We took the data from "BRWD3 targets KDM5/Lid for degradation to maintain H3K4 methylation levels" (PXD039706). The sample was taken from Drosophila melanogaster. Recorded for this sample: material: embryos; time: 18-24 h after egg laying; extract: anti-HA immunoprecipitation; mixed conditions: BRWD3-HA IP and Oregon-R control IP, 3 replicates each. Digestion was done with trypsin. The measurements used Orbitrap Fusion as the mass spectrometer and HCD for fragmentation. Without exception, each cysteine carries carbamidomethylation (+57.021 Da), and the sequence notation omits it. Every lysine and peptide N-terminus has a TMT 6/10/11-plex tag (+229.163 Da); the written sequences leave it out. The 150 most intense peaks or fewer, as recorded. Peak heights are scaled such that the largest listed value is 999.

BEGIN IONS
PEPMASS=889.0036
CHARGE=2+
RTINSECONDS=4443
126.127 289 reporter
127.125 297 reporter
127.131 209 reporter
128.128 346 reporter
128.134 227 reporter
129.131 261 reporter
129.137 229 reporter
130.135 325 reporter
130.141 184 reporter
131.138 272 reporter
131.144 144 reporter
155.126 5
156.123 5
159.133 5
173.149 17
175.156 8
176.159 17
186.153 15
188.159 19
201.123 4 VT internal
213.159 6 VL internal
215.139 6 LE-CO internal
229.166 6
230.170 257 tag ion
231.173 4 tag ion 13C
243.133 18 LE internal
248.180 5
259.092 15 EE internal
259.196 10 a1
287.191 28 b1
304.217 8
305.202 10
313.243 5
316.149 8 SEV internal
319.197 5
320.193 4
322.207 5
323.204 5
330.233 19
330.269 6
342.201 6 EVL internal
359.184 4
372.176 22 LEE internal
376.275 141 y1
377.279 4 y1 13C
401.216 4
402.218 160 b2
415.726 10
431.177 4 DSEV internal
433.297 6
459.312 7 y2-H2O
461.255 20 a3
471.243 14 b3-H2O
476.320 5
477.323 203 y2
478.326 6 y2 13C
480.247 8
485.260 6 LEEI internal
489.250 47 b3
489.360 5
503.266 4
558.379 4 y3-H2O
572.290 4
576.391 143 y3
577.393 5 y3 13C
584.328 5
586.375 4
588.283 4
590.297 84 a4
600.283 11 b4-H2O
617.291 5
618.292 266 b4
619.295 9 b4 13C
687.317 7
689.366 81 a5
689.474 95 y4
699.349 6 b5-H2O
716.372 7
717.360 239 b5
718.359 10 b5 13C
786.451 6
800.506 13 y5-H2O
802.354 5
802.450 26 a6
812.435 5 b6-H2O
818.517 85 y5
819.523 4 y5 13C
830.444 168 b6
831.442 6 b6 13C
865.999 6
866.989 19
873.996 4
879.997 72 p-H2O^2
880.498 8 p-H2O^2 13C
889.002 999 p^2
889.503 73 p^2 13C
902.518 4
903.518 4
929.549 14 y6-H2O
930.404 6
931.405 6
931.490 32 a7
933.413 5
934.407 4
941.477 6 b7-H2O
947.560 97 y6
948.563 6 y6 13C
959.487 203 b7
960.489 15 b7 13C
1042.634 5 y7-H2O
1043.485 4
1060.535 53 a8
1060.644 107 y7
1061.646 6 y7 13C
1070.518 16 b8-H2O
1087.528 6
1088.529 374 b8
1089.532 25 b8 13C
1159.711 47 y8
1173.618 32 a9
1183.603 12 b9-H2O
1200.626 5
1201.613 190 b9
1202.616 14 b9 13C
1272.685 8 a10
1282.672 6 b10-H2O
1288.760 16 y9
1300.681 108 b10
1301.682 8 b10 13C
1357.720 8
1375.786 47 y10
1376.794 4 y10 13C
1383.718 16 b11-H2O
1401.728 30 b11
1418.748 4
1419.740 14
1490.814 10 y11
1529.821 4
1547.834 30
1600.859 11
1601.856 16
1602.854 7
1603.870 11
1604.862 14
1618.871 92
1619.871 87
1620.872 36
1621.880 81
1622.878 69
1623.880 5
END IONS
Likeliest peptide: GDSEVLEEIVTK
Reliability: confident
Mods: only the fixed ones | Chemical formula: C72[13C]8H135N15[15N]2O27 | Monoisotopic mass: 1775.9922 Da | Intensity explained: 90% | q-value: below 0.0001 | Measured neutral mass: 1775.993 Da | Order not fixed by the main ion series: none